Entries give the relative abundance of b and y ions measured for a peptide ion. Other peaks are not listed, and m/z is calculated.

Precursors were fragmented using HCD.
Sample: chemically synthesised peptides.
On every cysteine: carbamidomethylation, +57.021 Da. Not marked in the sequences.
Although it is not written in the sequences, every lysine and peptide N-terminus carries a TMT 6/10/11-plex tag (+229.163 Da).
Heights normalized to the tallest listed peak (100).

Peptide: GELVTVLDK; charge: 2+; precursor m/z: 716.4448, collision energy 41
287.192 / 16 (b1)
376.276 / 100 (y1)
416.234 / 98 (b2)
491.303 / 23 (y2)
529.318 / 82 (b3)
604.387 / 30 (y3)
628.387 / 62 (b4)
703.455 / 16 (y4)
729.434 / 57 (b5)
804.503 / 29 (y5)
828.503 / 24 (b6)
903.571 / 11 (y6)
941.587 / 11 (b7)
1016.655 / 5 (y7)
1056.614 / 20 (b8)
1145.698 / 2 (y8)

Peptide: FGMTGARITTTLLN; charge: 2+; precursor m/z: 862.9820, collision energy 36
133.061 / 18 (y1)
246.145 / 20 (y2)
377.239 / 32 (b1)
434.260 / 21 (b2)
475.758 / 23 (b7^2)
561.324 / 3 (y5)
565.301 / 29 (b3)
582.823 / 5 (b9^2)
633.347 / 14 (b10^2)
662.372 / 13 (y6)
666.348 / 24 (b4)
674.866 / 15 (y13^2)
683.871 / 66 (b11^2)
723.370 / 12 (b5)
740.413 / 100 (b12^2)
775.456 / 7 (y7)
794.407 / 10 (b6)
796.955 / 67 (b13^2)
950.508 / 4 (b7)
1160.663 / 5 (y11)
1164.640 / 4 (b9)
1348.725 / 10 (y13)
1479.819 / 5 (b12)

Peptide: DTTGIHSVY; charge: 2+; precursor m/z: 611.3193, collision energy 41
182.081 / 3 (y1)
345.197 / 7 (b1)
427.732 / 13 (b6^2)
446.245 / 5 (b2)
471.248 / 8 (b7^2)
505.241 / 2 (y4)
547.292 / 10 (b3)
604.314 / 100 (b4)
717.398 / 92 (b5)
854.457 / 2 (b6)

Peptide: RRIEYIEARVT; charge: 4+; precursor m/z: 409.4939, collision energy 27
120.066 / 12 (y1)
181.462 / 2 (b2^3)
219.134 / 2 (y2)
219.157 / 2 (b3^3)
262.171 / 87 (b4^3)
271.690 / 3 (b2^2)
316.526 / 45 (b5^3)
354.220 / 21 (b6^3)
375.235 / 9 (y3)
392.753 / 37 (b4^2)
397.235 / 42 (b7^3)
420.914 / 7 (b8^3)
446.272 / 74 (y4)
472.947 / 24 (b9^3)
474.285 / 58 (b5^2)
505.970 / 9 (b10^3)
530.827 / 22 (b6^2)
575.315 / 100 (y5)
595.348 / 16 (b7^2)
630.867 / 4 (b8^2)
688.399 / 12 (y6)
851.462 / 12 (y7)
980.505 / 2 (y8)

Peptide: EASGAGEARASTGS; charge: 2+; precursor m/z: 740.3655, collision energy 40
163.071 / 6 (y2)
264.119 / 5 (y3)
359.213 / 100 (b1)
430.250 / 44 (b2)
517.282 / 26 (b3)
529.775 / 37 (b9^2)
561.263 / 8 (y13^2)
565.294 / 7 (b10^2)
574.303 / 29 (b4)
578.289 / 6 (y6)
645.341 / 47 (b5)
649.326 / 86 (y7)
687.844 / 10 (b13^2)
702.362 / 43 (b6)
831.405 / 73 (b7)
835.390 / 10 (y9)
902.442 / 18 (b8)
906.428 / 9 (y10)
963.449 / 20 (y11)
1050.481 / 20 (y12)
1121.518 / 40 (y13)

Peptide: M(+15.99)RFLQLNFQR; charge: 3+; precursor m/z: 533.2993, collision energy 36
175.119 / 100 (y1)
267.157 / 6 (b2^2)
303.178 / 8 (y2)
450.246 / 17 (y3)
461.263 / 7 (b5^2)
517.805 / 7 (b6^2)
564.289 / 50 (y4)
574.826 / 17 (b7^2)
611.346 / 43 (y9^2)
648.360 / 6 (b8^2)
677.373 / 51 (y5)
805.432 / 31 (y6)
918.516 / 14 (y7)
1065.584 / 12 (y8)

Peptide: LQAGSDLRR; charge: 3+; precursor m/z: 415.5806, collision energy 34
166.114 / 1 (y2^2)
175.119 / 16 (y1)
222.656 / 100 (y3^2)
280.169 / 2 (y4^2)
323.685 / 1 (y5^2)
343.254 / 9 (b1)
352.196 / 2 (y6^2)
387.714 / 2 (y7^2)
444.304 / 2 (y3)
451.744 / 4 (y8^2)
471.313 / 14 (b2)
535.811 / 4 (b8^2)
542.350 / 2 (b3)
599.371 / 3 (b4)
801.430 / 17 (b6)